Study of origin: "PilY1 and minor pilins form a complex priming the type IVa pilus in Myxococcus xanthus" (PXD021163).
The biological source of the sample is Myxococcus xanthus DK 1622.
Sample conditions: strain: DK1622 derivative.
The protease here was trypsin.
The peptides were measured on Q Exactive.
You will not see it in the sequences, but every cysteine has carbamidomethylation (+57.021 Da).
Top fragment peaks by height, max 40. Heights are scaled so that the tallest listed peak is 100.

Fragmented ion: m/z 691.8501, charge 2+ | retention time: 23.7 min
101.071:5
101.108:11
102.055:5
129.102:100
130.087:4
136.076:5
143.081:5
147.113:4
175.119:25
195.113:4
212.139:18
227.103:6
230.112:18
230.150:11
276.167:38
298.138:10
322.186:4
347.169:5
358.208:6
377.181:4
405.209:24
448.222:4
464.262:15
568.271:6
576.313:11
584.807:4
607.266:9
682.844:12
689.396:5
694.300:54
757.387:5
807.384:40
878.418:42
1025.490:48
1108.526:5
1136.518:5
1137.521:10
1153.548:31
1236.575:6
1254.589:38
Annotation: [(101.071, "Imm-Q"), (101.108, "a_1"), (102.055, "Imm-E"), (175.119, "y_1"), (212.139, "b_2-H2O"), (230.112, "internal-TQ"), (230.150, "b_2"), (276.167, "y_2"), (347.169, "internal-QFA"), (358.208, "b_3"), (377.181, "internal-TQF"), (405.209, "y_3"), (448.222, "internal-TQFA"), (568.271, "y_10-H2O²⁺"), (576.313, "b_5"), (607.266, "y_5"), (682.844, "precursor-H2O²⁺"), (689.396, "b_6"), (694.300, "y_6"), (807.384, "y_7"), (878.418, "y_8"), (1025.490, "y_9"), (1136.518, "y_10-NH3"), (1153.548, "y_10"), (1236.575, "y_11-H2O"), (1254.589, "y_11")]
Candidate peptides:
1. KTQFAISSDETR	0.99
Modifications: none
Elemental formula: C58H95N17O22
Protein: Beta sliding clamp (dnaN, Q1DFQ6)
Protein positions: 140-151
Precursor neutral mass: 1381.686 Da